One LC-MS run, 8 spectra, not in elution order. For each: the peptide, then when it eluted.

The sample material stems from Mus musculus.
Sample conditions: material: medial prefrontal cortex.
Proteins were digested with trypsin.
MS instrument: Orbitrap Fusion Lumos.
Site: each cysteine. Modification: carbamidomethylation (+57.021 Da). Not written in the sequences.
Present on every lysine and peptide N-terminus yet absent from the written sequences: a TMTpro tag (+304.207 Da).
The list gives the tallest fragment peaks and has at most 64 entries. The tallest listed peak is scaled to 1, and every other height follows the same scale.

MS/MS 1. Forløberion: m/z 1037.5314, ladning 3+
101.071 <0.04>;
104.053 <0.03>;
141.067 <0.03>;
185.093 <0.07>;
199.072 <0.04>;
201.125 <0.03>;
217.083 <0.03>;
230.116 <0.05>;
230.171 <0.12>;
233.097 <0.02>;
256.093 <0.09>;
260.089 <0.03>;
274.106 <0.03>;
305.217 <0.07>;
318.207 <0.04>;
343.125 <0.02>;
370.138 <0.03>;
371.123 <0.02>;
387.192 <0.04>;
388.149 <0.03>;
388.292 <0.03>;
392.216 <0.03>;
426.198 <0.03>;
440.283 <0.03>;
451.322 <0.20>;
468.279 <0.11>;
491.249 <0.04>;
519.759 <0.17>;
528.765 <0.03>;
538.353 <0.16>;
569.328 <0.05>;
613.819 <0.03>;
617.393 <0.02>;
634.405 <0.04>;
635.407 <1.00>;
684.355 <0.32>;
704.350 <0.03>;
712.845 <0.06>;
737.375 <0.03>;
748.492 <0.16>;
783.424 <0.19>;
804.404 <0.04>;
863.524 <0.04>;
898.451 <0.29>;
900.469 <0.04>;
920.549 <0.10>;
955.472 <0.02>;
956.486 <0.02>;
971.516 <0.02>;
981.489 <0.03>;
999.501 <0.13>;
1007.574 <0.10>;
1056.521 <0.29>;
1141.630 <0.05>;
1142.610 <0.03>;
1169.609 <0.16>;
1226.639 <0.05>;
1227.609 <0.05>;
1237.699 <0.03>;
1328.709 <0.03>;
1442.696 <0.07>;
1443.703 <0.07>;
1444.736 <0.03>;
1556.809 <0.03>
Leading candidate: YTDVDTGLGTDLSMTTQSGDLPSK
ID confidence: 99%
Fragment assignments: 451.322: y1 | 538.353: y2 | 635.407: y3 | 318.207: y3^2+ | 748.492: y4 | 863.524: y5 | 920.549: y6 | 1007.574: y7 | 468.279: b1 | 569.328: b2 | 684.355: b3 | 783.424: b4 | 898.451: b5 | 999.501: b6 | 1056.521: b7 | 1169.609: b8 | 1442.696: b11 | 617.393: y3-18 | 981.489: b6-18 | 440.283: a1 | 185.093: PS internal | 199.072: TD-18 internal | 201.125: LS internal | 217.083: TD internal | 230.116: TQ internal | 233.097: MT internal | 256.093: DTG-18 internal | 260.089: SGD internal | 274.106: DTG internal | 387.192: DTGL internal | 388.149: QSGD internal | 101.071: imm Q | 104.053: imm M | 305.217: intact tag | 1443.703: b11 M+1
Recorded at 46.5 min

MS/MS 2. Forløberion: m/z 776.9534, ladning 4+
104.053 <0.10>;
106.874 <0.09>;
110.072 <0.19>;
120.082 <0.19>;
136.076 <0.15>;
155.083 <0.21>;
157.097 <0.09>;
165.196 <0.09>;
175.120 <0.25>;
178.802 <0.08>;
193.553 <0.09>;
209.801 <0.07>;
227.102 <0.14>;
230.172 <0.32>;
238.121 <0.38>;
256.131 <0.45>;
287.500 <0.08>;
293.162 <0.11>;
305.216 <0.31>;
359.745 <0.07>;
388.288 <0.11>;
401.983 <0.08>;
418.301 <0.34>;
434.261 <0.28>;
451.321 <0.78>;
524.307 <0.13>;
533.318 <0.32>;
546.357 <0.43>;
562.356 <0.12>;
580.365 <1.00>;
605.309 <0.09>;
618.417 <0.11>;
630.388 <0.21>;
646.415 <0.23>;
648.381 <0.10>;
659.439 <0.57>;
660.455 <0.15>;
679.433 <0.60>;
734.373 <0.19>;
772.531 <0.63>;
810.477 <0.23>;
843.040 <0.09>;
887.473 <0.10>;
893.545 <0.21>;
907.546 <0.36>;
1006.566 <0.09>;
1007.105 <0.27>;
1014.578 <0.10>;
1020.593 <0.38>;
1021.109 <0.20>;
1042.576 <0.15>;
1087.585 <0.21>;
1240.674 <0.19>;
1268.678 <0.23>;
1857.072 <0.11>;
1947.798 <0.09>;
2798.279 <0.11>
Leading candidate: LQLLPPIRPPPASEPEPGTMVEK
ID confidence: 99%
Fragment assignments: 451.321: y1 | 580.365: y2 | 679.433: y3 | 810.477: y4 | 418.301: b1 | 546.357: b2 | 659.439: b3 | 772.531: b4 | 618.417: b8^2+ | 843.040: b13^2+ | 907.546: b14^2+ | 1020.593: b16^2+ | 562.356: y2-18 | 155.083: PG internal | 227.102: EP internal | 238.121: PAS-18 internal | 256.131: PAS internal | 104.053: imm M | 305.216: intact tag
Recorded at 46.6 min

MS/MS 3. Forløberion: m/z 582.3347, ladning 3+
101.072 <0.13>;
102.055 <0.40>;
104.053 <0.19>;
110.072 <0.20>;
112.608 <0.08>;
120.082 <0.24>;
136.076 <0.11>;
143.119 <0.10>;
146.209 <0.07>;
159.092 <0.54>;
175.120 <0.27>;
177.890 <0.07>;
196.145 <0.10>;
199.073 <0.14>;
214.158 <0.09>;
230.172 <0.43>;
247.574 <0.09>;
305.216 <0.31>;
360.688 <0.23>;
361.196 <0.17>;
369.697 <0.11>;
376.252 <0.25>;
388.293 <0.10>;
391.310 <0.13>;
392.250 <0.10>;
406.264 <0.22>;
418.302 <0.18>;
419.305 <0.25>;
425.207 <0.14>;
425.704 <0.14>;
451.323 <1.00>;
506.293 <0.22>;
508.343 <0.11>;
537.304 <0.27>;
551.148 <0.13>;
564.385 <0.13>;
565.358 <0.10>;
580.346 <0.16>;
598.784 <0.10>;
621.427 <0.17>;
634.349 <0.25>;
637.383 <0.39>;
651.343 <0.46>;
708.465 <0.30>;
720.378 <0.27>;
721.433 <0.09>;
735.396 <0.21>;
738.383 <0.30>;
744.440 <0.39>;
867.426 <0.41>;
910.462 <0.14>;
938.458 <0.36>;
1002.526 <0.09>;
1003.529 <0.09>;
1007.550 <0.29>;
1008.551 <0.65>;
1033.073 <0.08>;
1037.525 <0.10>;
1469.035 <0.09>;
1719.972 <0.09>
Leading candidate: TMNSEAVSGLK
ID confidence: 99%
Fragment assignments: 451.323: y1 | 621.427: y3 | 708.465: y4 | 406.264: b1 | 537.304: b2 | 651.343: b3 | 738.383: b4 | 867.426: b5 | 938.458: b6 | 1037.525: b7 | 720.378: b4-18 | 910.462: a6 | 102.055: imm E | 104.053: imm M | 305.216: intact tag
Recorded at 33.0 min

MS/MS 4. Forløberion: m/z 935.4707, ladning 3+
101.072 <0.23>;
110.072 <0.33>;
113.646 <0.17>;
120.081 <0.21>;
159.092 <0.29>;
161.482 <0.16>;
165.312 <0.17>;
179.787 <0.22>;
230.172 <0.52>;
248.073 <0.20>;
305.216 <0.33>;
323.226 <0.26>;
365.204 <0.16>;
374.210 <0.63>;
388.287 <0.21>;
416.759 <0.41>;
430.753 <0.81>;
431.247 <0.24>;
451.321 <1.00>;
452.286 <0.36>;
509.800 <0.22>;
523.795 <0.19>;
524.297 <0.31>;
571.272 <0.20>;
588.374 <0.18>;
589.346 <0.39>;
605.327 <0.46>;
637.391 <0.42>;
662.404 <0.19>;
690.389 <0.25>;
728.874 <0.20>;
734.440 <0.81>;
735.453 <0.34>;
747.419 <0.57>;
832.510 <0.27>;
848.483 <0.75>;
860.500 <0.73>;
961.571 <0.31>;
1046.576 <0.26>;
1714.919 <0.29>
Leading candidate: FHTGIWYSCEEELGGPGEK
ID confidence: 99%
Fragment assignments: 451.321: y1 | 637.391: y3 | 734.440: y4 | 848.483: y6 | 961.571: y7 | 452.286: b1 | 589.346: b2 | 690.389: b3 | 747.419: b4 | 374.210: b4^2+ | 860.500: b5 | 430.753: b5^2+ | 1046.576: b6 | 523.795: b6^2+ | 605.327: b7^2+ | 365.204: b4-18^2+ | 662.404: a3 | 832.510: a5 | 248.073: SC internal | 110.072: imm H | 120.081: imm F | 159.092: imm W | 305.216: intact tag
Recorded at 42.0 min

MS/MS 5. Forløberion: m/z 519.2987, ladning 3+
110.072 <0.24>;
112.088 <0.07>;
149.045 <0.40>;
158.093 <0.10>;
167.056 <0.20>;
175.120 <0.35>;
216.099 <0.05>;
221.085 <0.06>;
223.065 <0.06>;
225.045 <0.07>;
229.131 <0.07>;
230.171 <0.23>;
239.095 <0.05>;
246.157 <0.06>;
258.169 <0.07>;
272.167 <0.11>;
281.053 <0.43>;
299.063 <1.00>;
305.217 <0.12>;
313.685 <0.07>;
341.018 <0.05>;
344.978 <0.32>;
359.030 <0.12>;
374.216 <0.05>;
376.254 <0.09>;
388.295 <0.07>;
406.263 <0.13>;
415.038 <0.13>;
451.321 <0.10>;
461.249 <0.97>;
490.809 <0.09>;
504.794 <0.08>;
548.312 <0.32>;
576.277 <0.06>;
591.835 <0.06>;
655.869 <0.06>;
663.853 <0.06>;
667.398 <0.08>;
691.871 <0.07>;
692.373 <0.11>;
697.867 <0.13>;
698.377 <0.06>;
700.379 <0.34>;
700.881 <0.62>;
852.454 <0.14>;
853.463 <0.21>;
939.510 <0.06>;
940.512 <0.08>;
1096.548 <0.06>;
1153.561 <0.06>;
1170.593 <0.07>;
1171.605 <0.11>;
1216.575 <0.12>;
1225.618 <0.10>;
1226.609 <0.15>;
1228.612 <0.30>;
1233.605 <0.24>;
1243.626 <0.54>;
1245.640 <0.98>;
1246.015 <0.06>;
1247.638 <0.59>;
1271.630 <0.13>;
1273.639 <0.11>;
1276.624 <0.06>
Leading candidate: AGDKDSQAR
ID confidence: 99%
Fragment assignments: 175.120: y1 | 246.157: y2 | 374.216: y3 | 461.249: y4 | 576.277: y5 | 504.794: y6^2+ | 376.254: b1 | 490.809: b4^2+ | 591.835: b6^2+ | 655.869: b7^2+ | 158.093: y1-17 | 229.131: y2-17 | 112.088: imm R-17 | 305.217: intact tag
Recorded at 18.7 min

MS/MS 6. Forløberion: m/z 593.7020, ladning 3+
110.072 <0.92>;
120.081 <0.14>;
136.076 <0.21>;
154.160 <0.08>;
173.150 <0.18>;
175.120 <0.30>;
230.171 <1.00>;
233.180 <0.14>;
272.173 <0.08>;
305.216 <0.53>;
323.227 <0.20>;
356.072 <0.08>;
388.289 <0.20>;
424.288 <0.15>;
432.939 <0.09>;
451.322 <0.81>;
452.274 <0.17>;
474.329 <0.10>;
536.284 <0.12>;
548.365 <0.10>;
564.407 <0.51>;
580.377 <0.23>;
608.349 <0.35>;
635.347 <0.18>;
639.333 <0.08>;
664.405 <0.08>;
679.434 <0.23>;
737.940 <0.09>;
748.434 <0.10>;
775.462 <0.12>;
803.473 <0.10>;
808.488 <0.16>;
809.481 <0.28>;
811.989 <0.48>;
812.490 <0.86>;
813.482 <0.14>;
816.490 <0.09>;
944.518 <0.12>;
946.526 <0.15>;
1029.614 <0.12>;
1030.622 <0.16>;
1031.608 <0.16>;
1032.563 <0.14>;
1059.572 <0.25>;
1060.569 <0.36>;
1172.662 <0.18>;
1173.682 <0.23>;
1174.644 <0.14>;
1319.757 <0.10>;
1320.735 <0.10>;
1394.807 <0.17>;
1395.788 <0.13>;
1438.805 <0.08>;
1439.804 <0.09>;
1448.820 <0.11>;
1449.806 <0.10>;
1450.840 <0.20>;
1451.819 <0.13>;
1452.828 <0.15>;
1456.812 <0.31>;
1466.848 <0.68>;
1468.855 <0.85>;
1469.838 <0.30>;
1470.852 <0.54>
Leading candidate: FSKEDLK
ID confidence: 98%
Fragment assignments: 451.322: y1 | 564.407: y2 | 679.434: y3 | 664.405: y6^2+ | 608.349: b5^2+ | 424.288: a1 | 120.081: imm F | 305.216: intact tag
Recorded at 33.3 min

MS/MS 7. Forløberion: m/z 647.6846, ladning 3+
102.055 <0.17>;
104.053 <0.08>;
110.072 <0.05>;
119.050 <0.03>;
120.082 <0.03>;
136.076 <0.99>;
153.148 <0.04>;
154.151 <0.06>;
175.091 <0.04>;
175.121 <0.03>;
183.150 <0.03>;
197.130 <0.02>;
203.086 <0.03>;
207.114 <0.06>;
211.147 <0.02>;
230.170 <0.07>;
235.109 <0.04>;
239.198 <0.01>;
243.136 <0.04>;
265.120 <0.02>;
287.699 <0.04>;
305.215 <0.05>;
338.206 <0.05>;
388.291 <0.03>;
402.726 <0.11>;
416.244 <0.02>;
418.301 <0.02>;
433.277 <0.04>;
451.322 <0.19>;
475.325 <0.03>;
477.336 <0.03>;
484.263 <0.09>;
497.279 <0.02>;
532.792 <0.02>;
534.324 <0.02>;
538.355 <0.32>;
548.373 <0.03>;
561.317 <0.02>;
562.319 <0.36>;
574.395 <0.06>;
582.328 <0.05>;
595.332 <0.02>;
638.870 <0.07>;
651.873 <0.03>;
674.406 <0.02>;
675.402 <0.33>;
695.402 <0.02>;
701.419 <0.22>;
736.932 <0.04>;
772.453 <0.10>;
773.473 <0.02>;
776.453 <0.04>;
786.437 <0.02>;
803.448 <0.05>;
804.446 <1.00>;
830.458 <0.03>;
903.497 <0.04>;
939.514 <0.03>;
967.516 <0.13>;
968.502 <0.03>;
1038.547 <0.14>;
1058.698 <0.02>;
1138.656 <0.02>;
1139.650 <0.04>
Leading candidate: GAEIEYAMAYSK
ID confidence: 99%
Fragment assignments: 451.322: y1 | 538.355: y2 | 701.419: y3 | 772.453: y4 | 903.497: y5 | 433.277: b2 | 562.319: b3 | 675.402: b4 | 804.446: b5 | 967.516: b6 | 1038.547: b7 | 786.437: b5-18 | 534.324: a3 | 776.453: a5 | 939.514: a6 | 175.091: AM-28 internal | 203.086: AM internal | 207.114: YA-28 internal | 235.109: YA internal | 243.136: EI internal | 102.055: imm E | 104.053: imm M | 136.076: imm Y | 305.215: intact tag
Recorded at 42.7 min

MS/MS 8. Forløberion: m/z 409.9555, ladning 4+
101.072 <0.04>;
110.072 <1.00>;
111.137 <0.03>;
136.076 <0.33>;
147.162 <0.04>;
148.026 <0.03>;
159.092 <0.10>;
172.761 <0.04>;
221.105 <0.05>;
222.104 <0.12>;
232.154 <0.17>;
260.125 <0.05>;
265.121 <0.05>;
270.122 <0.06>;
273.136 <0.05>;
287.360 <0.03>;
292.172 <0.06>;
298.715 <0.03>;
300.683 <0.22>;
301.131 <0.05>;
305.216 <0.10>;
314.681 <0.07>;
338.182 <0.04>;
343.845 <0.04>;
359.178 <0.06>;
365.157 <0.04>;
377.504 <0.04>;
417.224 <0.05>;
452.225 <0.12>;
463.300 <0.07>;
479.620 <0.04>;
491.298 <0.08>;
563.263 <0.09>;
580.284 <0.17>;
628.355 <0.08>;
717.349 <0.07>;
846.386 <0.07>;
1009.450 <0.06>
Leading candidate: WHYEHQNRY
ID confidence: 99%
Fragment assignments: 338.182: y2 | 452.225: y3 | 580.284: y4 | 717.349: y5 | 359.178: y5^2+ | 846.386: y6 | 1009.450: y7 | 491.298: b1 | 628.355: b2 | 314.681: b2^2+ | 563.263: y4-17 | 463.300: a1 | 273.136: HY-28 internal | 301.131: HY internal | 101.072: imm Q | 110.072: imm H | 136.076: imm Y | 159.092: imm W | 305.216: intact tag
Recorded at 22.4 min